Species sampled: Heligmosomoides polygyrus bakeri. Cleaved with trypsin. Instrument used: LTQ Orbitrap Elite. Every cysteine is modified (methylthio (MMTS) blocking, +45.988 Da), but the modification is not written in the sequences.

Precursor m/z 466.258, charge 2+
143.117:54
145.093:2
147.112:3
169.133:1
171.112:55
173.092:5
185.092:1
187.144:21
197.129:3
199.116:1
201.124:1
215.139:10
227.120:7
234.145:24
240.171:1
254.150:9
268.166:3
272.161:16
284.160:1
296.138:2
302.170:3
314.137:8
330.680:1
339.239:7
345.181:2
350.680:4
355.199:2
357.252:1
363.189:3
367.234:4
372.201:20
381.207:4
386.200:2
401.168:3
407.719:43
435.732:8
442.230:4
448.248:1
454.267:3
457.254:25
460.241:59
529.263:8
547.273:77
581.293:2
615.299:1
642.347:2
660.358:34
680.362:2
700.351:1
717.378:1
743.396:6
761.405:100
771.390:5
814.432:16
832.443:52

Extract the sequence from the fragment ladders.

Since the precursor at m/z 466.258 has charge 2+, its neutral mass is 930.501 Da.

y series, read from the C-terminus, starting from water plus a proton (19.018):
y1 147.112: +128.094 = K
y2 234.145: +87.033 = S
y3 363.189: +129.044 = E
y4 460.241: +97.052 = P
y5 547.273: +87.032 = S
y6 660.358: +113.085 = L/I
y7 761.405: +101.047 = T
y8 832.443: +71.038 = A
Whole peptide (MH+) minus the last y ion: 99.07 = V

b series, N-terminal residue first, counted from a proton (1.007):
b2 171.112: +170.105 = possibly A + V, or G + L/I
b3 272.161: +101.049 = T

We match the spectrum to VATLSPESK, calculated mass 930.502 Da. These steps cannot tell L from I.

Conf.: confident
Marked peaks: y_7 at 761.41 | y_5 at 547.27 | y_4 at 460.24 | b_2 at 171.11 | a_2 at 143.12 | y_8 at 832.44 | y_8-H2O++ at 407.72 | y_6 at 660.36 | p-H2O++ at 457.25 | y_2 at 234.15 | internal TL-CO at 187.14 | y_7-H2O++ at 372.20 | y_8-H2O at 814.43 | b_3 at 272.16 | internal TL at 215.14 | b_3-H2O at 254.15 | internal SPE at 314.14 | y_5-H2O at 529.26 | y_7-H2O at 743.40 | internal AT at 173.09 | y_7++ at 381.21 | y_4-H2O at 442.23 | b_4-H2O at 367.23 | y_3 at 363.19 | b_5-H2O at 454.27 | internal TL-H2O at 197.13 | internal TLS at 302.17 | y_1 at 147.11 | internal SPES at 401.17 | y_6-H2O at 642.35 | y_3-H2O at 345.18 | b_7-H2O at 680.36 | internal LS at 201.12 | y_6++ at 330.68 | internal SP at 185.09 | internal TLS-H2O at 284.16